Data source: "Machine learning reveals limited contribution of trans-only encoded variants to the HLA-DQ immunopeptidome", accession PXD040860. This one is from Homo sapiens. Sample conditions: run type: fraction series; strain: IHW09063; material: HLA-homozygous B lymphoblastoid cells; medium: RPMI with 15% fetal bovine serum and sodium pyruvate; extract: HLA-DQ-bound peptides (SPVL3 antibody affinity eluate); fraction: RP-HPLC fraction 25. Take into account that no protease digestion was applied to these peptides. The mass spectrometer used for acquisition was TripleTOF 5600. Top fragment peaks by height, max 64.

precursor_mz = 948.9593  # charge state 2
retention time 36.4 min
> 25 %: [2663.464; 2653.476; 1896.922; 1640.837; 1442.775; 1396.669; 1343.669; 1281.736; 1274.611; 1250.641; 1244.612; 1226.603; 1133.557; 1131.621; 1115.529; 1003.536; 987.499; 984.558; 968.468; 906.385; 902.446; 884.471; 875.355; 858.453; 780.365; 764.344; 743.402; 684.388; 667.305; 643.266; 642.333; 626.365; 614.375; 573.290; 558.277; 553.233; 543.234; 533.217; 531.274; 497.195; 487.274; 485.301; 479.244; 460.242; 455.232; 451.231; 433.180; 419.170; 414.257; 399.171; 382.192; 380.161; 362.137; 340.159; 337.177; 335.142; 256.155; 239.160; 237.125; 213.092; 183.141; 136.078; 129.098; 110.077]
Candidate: LPKSLSEECQEVVDTYG
Posterior probability: 99%
Also possible: none
Modifications: none; Bond coverage: 8 of 16; Protein: Prosaposin (PSAP, P07602); Location: 349-365; Protein's organism: Homo sapiens; Observed mass: 1895.904 Da; Stretches of unproven order: L1-S6, T15-G17
Assignments:
y3: 340.159
b6: 626.365
b8: 884.471
b9: 987.499
b10: 1115.529
b10^2: 558.277
b11: 1244.612
b12: 1343.669
b13: 1442.775
y7-18: 764.344
b11-18: 1226.603
b15-18: 1640.837
b16-18^2: 902.446
parent: 1896.922
imm Y: 136.078